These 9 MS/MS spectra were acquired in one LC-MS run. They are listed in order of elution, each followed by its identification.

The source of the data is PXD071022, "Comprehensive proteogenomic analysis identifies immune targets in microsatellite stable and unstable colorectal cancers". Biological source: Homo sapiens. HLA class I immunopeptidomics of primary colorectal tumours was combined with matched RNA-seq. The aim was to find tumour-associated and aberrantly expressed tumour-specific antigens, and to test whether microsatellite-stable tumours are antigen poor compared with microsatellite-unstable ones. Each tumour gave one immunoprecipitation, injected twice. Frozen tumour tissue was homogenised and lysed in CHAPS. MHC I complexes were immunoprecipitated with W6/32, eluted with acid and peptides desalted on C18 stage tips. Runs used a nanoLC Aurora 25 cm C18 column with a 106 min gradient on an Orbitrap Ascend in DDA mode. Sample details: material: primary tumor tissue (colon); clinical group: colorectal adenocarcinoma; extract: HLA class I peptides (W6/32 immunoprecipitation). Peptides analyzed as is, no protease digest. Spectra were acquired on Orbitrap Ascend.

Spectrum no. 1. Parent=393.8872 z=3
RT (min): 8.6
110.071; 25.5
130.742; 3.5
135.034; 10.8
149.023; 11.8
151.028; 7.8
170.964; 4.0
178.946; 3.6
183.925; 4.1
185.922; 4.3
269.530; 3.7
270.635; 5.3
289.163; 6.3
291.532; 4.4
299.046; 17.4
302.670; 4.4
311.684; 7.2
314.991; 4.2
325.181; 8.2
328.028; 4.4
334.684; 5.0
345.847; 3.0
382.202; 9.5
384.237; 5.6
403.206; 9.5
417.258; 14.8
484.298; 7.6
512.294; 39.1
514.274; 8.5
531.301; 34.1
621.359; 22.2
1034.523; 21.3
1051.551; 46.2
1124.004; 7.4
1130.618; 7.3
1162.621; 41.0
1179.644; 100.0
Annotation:
mz,ion
417.258,y4
531.301,y5 +N
334.684,y6^2 +H
384.237,b3 +RVQ
512.294,b4 +Q
325.181,b5^2 +H
382.202,b6^2 +N
514.274,y5-17
484.298,a4
1179.644,parent
110.071,imm H
Interpretation: RVQQHNGGRK
ID confidence: 0.90
Other possibilities: n/a
Theoretical neutral mass: 1178.6381 Da | Bonds covered: 4 of 9 | Residues whose order the peaks leave open: R1-Q3, G7-K10

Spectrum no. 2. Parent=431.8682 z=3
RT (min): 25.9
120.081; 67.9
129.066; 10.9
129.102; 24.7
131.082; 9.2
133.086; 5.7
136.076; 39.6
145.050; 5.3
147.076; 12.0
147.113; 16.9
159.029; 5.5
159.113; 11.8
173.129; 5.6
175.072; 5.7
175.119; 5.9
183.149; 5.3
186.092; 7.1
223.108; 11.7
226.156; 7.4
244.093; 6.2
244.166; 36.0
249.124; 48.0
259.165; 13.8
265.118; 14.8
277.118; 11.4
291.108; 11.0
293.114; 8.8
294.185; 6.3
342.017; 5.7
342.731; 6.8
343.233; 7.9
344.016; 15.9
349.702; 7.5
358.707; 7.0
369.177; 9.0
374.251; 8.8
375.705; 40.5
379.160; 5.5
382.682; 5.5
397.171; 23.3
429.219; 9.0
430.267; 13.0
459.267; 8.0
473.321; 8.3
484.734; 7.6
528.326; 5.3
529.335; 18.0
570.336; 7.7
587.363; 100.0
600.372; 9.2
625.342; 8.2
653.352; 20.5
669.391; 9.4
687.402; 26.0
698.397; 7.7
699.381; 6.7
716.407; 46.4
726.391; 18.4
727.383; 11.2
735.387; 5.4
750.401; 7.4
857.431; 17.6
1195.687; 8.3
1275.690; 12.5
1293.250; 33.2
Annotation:
mz,ion
147.113,y1 +K
625.342,y5
726.391,y6 +T
857.431,y7 +M
429.219,y7^2
129.102,y1-18
484.734,y8-18^2
136.076,imm Y
Interpretation: GSYEMTNQHVK
ID confidence: 0.90
Other possibilities: n/a
Theoretical neutral mass: 1292.5819 Da | Bonds covered: 4 of 10 | Residues whose order the peaks leave open: G1-E4, N7-V10

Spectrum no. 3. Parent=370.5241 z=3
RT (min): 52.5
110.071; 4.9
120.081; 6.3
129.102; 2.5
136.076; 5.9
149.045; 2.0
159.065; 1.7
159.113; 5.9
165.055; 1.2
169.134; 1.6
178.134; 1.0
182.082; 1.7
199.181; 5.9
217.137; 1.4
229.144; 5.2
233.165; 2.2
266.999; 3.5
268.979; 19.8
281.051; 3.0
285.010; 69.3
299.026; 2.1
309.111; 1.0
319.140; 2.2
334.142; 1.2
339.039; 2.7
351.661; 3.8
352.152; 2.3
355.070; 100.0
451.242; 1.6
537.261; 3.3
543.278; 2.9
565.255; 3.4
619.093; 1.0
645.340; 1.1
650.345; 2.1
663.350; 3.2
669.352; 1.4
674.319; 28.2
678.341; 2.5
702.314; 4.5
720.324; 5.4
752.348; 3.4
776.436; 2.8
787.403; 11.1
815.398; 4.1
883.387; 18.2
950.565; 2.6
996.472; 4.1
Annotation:
mz,ion
182.082,y1 +Y
319.140,y2 +H
752.348,y6
883.387,y7 +M
996.472,y8 +I
199.181,a2
110.071,imm H
136.076,imm Y
Interpretation: LIMGRGYHY
ID confidence: 0.90
Other possibilities: n/a
Theoretical neutral mass: 1108.5488 Da | Bonds covered: 5 of 8 | Residues whose order the peaks leave open: G4-Y7

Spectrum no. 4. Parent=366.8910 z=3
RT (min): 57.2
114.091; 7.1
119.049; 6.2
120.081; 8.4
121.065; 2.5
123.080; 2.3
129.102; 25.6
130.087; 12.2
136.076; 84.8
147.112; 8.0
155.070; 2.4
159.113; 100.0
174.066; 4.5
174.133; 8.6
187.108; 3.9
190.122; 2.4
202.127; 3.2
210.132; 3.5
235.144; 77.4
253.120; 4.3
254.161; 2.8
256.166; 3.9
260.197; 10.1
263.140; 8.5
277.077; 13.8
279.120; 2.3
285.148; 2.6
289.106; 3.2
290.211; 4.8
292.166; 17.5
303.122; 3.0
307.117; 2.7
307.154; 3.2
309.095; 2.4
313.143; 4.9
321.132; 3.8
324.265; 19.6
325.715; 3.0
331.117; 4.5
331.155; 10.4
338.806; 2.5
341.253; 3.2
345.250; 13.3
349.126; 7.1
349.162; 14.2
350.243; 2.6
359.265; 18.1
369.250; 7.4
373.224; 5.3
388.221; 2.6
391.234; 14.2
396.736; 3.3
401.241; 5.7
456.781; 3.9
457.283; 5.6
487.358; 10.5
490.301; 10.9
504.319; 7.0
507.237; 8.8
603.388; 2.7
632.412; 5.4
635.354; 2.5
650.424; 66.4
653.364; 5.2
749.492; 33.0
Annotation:
mz,ion
147.112,y1 +K
260.197,y2 +L
359.265,y3 +V
487.358,y4 +K
650.424,y5 +Y
325.715,y5^2
749.492,y6 +V
456.781,y7^2 +Y
187.108,b2 +SV
129.102,y1-18
130.087,y1-17
341.253,y3-18
159.113,a2
235.144,int(VY-28)
263.140,int(VY)
292.166,int(YK)
391.234,int(VYK)
490.301,int(VYKV)
504.319,int(YKVL)
136.076,imm Y
Interpretation: SVYVYKVLK
ID confidence: 0.99
Other possibilities: n/a
Theoretical neutral mass: 1097.6485 Da | Bonds covered: 7 of 8 | Residues whose order the peaks leave open: S1-V2

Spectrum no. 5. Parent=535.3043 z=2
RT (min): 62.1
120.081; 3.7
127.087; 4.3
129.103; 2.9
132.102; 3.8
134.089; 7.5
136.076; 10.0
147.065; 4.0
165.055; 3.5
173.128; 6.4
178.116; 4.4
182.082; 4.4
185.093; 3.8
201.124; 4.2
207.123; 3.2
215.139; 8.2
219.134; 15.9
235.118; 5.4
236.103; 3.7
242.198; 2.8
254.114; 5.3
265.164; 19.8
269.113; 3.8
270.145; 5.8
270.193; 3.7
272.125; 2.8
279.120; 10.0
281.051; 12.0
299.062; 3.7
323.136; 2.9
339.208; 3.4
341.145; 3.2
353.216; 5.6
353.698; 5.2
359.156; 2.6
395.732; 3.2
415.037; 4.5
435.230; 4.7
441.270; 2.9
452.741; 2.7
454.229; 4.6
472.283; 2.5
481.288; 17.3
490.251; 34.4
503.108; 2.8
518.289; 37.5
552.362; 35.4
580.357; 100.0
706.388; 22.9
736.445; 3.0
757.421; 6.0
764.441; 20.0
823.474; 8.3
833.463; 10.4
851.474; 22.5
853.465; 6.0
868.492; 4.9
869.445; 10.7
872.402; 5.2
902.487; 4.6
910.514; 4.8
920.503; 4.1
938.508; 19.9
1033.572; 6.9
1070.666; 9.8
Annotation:
mz,ion
132.102,y1 +L
219.134,y2 +S
490.251,y5 +PSS
270.193,b2 +RL
481.288,b4 +PN
580.357,b5 +V
339.208,b6^2 +P
764.441,b7 +S
851.474,b8 +S
938.508,b9 +S
201.124,y2-18
833.463,b8-18
920.503,b9-18
242.198,a2
552.362,a5
736.445,a7
823.474,a8
910.514,a9
185.093,int(PS)
254.114,int(PSS-18)
272.125,int(PSS)
359.156,int(PSSS)
Interpretation: RLPNVPSSSL
ID confidence: 0.99
Other possibilities: n/a
Theoretical neutral mass: 1068.5928 Da | Bonds covered: 7 of 9 | Residues whose order the peaks leave open: R1-L2, P3-N4

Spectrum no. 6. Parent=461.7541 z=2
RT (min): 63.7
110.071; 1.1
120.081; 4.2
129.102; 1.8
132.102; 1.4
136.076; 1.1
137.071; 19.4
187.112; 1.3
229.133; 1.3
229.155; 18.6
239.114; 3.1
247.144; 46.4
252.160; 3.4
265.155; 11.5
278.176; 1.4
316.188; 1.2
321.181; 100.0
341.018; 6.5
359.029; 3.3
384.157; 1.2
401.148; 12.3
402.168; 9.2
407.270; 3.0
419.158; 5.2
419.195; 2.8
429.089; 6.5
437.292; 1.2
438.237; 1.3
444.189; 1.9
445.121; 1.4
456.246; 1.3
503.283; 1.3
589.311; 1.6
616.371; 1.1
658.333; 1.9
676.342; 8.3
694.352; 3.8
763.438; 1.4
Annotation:
mz,ion
132.102,y1 +L
229.155,y2 +P
316.188,y3 +S
239.114,b2 +HT
694.352,b7
589.311,b6-18
676.342,b7-18
110.071,imm H
Interpretation: HTPSLASPL
ID confidence: 0.90
Other possibilities: n/a
Theoretical neutral mass: 921.4920 Da | Bonds covered: 4 of 8 | Residues whose order the peaks leave open: H1-T2, P3-A6

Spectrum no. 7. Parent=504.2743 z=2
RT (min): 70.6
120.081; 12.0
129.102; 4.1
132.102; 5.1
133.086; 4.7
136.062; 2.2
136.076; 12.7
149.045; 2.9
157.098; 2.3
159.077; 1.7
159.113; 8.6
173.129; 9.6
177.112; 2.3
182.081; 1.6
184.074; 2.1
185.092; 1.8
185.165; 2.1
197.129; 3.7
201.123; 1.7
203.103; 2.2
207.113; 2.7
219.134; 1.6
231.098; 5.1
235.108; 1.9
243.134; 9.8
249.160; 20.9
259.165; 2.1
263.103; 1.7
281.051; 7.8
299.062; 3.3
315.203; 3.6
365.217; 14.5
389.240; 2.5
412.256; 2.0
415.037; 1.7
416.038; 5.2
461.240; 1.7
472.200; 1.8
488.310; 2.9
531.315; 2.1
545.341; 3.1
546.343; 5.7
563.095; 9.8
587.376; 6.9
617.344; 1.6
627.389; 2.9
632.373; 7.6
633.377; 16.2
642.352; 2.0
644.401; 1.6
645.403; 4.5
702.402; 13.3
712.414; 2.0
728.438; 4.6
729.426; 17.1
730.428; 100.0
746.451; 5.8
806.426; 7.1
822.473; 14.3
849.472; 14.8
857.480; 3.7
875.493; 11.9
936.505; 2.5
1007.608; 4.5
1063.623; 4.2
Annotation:
mz,ion
389.240,y3 +LEK
488.310,y4 +V
587.376,y5 +V
702.402,y6 +D
849.472,y7 +F
936.505,y8 +S
159.077,b2 +AS
129.102,y1-18
120.081,imm F
Interpretation: ASFDVVLEK
ID confidence: 0.90
Other possibilities: n/a
Theoretical neutral mass: 1006.5335 Da | Bonds covered: 6 of 8 | Residues whose order the peaks leave open: L7-K9

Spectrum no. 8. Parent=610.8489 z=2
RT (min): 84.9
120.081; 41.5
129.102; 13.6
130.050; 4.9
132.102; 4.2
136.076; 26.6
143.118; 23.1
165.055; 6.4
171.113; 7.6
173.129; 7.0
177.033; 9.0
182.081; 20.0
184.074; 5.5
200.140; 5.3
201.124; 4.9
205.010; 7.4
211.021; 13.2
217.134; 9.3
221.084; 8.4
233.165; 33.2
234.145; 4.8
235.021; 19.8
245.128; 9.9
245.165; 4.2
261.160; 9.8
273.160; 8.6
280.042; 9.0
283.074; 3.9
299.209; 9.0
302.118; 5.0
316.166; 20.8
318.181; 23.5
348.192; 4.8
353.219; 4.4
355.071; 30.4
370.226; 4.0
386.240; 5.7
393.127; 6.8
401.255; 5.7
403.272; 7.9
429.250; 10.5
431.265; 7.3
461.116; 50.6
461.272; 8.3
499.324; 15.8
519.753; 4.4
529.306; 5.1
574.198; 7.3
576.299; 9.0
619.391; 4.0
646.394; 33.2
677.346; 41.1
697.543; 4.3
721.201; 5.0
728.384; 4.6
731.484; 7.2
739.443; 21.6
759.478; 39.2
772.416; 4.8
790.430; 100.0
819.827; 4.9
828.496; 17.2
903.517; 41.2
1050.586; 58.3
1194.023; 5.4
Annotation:
mz,ion
234.145,y2 +SK
461.272,y4 +NI
576.299,y5 +D
677.346,y6 +T
790.430,y7 +L
903.517,y8 +I
1050.586,y9 +F
171.113,b2 +AV
318.181,b3 +F
431.265,b4 +I
129.102,y1-18
772.416,y7-18
143.118,a2
403.272,a4
120.081,imm F
Interpretation: AVFILTDNISK
ID confidence: 0.99
Other possibilities: n/a
Theoretical neutral mass: 1219.6812 Da | Bonds covered: 7 of 10 | Residues whose order the peaks leave open: A1-V2, N8-I9, S10-K11

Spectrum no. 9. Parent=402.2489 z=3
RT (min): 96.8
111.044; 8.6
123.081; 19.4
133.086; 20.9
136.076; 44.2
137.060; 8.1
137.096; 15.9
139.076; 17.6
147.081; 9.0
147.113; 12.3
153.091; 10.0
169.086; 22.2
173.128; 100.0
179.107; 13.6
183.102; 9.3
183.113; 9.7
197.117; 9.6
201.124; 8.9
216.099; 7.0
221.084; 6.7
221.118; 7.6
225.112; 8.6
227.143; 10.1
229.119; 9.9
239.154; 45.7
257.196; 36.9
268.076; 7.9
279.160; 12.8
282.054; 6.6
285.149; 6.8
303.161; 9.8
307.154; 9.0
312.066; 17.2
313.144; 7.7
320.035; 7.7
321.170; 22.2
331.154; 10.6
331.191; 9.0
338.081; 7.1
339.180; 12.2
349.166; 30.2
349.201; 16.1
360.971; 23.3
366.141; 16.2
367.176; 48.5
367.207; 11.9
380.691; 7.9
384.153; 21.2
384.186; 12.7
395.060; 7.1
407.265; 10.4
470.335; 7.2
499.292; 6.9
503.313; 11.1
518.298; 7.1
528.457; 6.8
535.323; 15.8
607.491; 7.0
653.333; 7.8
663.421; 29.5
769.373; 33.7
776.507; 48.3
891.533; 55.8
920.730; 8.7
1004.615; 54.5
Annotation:
mz,ion
147.113,y1 +K
407.265,y3 +FL
535.323,y4 +Q
663.421,y5 +K
776.507,y6 +L
891.533,y7 +D
1004.615,y8 +L
201.124,b2 +TV
518.298,y4-17
183.113,b2-18
173.128,a2
Interpretation: TVLDLKQFLK
ID confidence: 0.99
Other possibilities: n/a
Theoretical neutral mass: 1203.7227 Da | Bonds covered: 7 of 9 | Residues whose order the peaks leave open: T1-V2, F8-L9